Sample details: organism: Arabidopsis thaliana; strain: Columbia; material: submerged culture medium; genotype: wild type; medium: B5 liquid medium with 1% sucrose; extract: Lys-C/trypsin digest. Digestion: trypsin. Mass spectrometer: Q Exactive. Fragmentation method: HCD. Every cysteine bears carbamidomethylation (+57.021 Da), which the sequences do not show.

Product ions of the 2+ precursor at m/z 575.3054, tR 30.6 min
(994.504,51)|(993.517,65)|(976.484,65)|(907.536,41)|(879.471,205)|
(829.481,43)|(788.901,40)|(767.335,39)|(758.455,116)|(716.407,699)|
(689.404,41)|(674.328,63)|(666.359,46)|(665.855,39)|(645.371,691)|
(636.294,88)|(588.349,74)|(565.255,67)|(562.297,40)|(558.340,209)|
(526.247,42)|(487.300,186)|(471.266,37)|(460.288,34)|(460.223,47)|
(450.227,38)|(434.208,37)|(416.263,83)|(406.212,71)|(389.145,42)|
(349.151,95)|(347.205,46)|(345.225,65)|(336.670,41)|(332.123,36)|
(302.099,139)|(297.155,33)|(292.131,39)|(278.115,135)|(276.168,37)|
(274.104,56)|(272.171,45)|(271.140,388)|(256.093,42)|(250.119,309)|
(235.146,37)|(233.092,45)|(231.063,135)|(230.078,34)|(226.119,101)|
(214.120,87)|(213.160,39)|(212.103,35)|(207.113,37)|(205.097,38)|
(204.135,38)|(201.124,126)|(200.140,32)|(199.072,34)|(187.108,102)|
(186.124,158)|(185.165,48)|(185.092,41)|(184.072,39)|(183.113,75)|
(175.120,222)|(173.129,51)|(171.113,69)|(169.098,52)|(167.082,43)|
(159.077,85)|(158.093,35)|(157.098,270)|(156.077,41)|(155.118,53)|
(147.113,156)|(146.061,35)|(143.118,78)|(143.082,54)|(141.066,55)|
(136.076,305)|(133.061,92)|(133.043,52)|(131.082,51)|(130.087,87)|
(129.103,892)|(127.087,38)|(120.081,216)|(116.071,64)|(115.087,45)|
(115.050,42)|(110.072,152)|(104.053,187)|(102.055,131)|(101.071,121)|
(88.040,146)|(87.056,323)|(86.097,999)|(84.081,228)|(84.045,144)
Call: GVNYASAAAGIR (firm, 99%)
Modified residues: none
Chemical formula: C49H80N16O16
Calculated mass: 1148.5938 Da
Error: +2.1 ppm
Backbone bonds with an ion: 9 of 11
Precursor neutral mass: 1148.596 Da
Fragment ions: 86.097 immonium L/I, 87.056 immonium N, 115.087 internal AA-CO, 129.103 a2, 131.082 internal AS-CO, 136.076 immonium Y, 141.066 internal AS-H2O, 143.082 internal AA, 143.118 internal GI-CO, 157.098 b2, 158.093 y1-NH3, 159.077 internal AS, 171.113 internal GI, 175.120 y1, 186.124 internal VN-CO, 214.120 internal VN, 250.119 internal NY-CO, 271.140 b3, 278.115 internal NY, 345.225 y3, 349.151 internal NYA, 406.212 a4, 416.263 y4, 434.208 b4, 487.300 y5, 558.340 y6, 645.371 y7, 716.407 y8, 879.471 y9, 976.484 y10-NH3, 993.517 y10